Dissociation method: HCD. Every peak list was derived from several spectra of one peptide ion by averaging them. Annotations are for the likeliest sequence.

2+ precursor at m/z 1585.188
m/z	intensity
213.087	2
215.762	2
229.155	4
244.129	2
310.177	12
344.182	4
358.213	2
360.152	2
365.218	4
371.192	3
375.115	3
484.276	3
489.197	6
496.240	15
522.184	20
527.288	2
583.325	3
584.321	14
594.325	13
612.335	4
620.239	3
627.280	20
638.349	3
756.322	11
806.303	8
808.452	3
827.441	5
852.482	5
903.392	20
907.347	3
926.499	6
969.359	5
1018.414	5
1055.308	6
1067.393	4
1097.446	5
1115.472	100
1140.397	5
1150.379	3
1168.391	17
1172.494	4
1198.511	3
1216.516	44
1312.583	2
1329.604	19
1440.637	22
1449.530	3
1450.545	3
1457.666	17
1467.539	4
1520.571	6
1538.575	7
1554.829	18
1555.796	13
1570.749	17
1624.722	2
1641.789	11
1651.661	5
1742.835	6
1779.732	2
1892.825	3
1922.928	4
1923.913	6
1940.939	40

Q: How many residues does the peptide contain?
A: Residue count: 28.

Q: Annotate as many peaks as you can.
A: 213.09 -> internal-PD; 310.18 -> y2; 360.15 -> internal-PDF; 371.19 -> internal-PTTA; 484.28 -> internal-PTTAI; 489.20 -> internal-PDFE; 496.24 -> y4; 612.34 -> internal-PTTAIQ; 620.24 -> internal-PDFEM; 627.28 -> y5; 756.32 -> y6; 903.39 -> y7; 1018.41 -> y8; 1115.47 -> y9; 1198.51 -> y10-H2O; 1216.52 -> y10; 1312.58 -> y11-NH3; 1329.60 -> y11; 1440.64 -> y12-NH3; 1457.67 -> y12; 1570.75 -> y13; 1641.79 -> y14; 1742.84 -> y15; 1922.93 -> y17-H2O; 1923.91 -> y17-NH3; 1940.94 -> y17

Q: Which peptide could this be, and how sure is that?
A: C(cam)IFCGLCEEACPTTAIQLTPDFEMGEYK
Confidence: 99%

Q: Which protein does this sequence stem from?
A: NADH-quinone oxidoreductase subunit I (nuoI, P0AFD6), residues 99 to 126.